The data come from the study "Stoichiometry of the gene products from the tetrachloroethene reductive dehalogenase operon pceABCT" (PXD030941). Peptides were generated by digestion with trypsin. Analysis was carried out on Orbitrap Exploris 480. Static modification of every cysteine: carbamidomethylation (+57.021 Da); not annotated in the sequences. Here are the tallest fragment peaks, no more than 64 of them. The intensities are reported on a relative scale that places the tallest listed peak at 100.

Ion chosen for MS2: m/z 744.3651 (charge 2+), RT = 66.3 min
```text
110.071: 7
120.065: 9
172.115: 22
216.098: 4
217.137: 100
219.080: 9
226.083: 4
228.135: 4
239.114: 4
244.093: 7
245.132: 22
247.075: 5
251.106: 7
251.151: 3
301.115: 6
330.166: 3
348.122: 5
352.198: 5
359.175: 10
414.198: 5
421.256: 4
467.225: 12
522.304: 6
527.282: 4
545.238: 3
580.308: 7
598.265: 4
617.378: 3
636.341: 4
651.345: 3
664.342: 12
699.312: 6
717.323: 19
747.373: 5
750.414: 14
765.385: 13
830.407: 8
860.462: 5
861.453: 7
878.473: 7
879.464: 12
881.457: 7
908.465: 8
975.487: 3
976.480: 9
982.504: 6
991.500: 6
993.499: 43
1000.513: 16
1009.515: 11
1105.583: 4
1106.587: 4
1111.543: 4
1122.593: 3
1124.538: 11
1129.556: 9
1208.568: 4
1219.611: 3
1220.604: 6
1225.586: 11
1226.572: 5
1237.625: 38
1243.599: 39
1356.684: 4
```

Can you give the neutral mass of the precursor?
1486.716 Da, found by subtracting 1.00728 from the m/z and multiplying the difference by 2.

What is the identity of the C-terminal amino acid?
The residue is threonine (T).

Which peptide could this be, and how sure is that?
{"MINEGLLHTIDMT": "99%"}

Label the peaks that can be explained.
120.07 y_1
251.11 y_2
717.32 y_6
830.41 y_7
1000.51 y_9
1129.56 y_10
1243.60 y_11
1356.68 y_12
245.13 b_2
359.18 b_3
545.24 b_5
908.47 b_8
1009.52 b_9
1122.59 b_10
1237.63 b_11
348.12 y_3-H2O
699.31 y_6-H2O
982.50 y_9-H2O
1111.54 y_10-H2O
1225.59 y_11-H2O
1226.57 y_11-NH3
991.50 b_9-H2O
1219.61 b_11-H2O
1220.60 b_11-NH3
217.14 a_2
216.10 int. NE-CO
219.08 int. DM-CO
226.08 int. NE-H2O
228.14 int. IN
239.11 int. HT
244.09 int. NE
247.08 int. DM
251.15 int. LH
301.12 int. NEG
330.17 int. TID
352.20 int. LHT
414.20 int. INEG
421.26 int. GLLH
467.23 int. HTID
110.07 H immonium

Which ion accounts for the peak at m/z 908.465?
Peak m/z 908.465 -> b_8: the first 8 residues (MINEGLLH), charge 1+.

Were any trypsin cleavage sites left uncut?
No missed sites.